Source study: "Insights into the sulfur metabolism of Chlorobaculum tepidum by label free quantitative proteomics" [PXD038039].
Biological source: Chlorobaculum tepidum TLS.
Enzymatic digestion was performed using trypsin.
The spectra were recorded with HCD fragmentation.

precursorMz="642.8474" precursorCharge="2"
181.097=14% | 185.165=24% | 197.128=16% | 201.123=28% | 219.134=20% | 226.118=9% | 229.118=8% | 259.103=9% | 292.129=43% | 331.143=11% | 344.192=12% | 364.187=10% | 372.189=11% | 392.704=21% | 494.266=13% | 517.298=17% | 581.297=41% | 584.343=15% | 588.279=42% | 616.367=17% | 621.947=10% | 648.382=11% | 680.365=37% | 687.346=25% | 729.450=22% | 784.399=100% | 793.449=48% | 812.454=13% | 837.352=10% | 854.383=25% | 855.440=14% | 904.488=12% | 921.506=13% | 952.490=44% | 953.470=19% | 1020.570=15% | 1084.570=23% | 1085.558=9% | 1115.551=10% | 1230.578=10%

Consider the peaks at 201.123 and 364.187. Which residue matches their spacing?
The residue mass of tyrosine (Y) is 163.063, which matches the gap of 163.064.

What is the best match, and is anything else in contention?
SIYQLVSSM(ox)IK 99%

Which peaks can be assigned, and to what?
mz,ion
793.449,y7
581.297,y5
680.365,y6
201.123,b2
1084.570,y9
729.450,y7-CH4SO
616.367,y6-CH4SO
517.298,y5-CH4SO
1020.570,y9-CH4SO
921.506,y8
494.266,y4
904.488,y8-NH3
364.187,b3